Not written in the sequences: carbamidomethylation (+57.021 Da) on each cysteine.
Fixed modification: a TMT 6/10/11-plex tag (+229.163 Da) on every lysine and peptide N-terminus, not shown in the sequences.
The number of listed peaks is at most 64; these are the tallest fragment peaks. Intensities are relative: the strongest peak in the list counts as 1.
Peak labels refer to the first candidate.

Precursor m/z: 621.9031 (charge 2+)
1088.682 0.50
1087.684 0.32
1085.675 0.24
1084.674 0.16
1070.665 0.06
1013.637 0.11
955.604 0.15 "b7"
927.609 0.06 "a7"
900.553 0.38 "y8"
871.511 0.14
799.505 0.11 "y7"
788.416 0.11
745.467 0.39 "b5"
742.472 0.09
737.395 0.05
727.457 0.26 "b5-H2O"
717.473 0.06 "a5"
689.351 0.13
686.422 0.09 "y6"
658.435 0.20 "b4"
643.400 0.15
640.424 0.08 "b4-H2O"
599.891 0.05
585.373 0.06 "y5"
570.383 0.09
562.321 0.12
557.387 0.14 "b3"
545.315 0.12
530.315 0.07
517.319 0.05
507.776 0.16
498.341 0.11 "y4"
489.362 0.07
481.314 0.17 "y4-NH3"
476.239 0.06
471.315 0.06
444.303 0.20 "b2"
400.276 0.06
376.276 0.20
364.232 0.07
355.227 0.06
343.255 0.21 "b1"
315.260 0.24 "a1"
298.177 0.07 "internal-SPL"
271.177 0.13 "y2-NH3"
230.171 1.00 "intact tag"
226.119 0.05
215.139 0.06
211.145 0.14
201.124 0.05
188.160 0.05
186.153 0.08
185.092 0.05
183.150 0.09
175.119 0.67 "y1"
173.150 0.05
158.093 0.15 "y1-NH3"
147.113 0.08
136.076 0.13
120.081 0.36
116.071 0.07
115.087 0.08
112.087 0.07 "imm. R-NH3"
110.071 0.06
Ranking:
1. ITLTSPLLR (very high, 99%)
Modified residues: only the fixed ones
Molecular formula: C54[13C]4H104N13[15N]O15
Precursor mass error: +0.5 ppm
Share of listed intensity explained: 51%
Protein: Zinc-finger protein at 72D, isoform B (Zn72D, Q86BI3)
Neutral mass: 1241.792 Da

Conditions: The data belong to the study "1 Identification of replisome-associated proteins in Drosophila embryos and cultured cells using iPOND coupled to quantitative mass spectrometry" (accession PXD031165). The origin of the sample is Drosophila melanogaster. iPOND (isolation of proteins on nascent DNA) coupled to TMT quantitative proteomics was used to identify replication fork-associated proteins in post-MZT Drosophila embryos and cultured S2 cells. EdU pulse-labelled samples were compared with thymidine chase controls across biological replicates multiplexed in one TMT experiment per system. Conditions of this sample: extract: iPOND streptavidin pull-down of EdU-labelled nascent chromatin; multiplexed conditions: EdU pulse and thymidine chase replicates. Enzyme used for proteolysis: trypsin. Precursor fragmentation: HCD.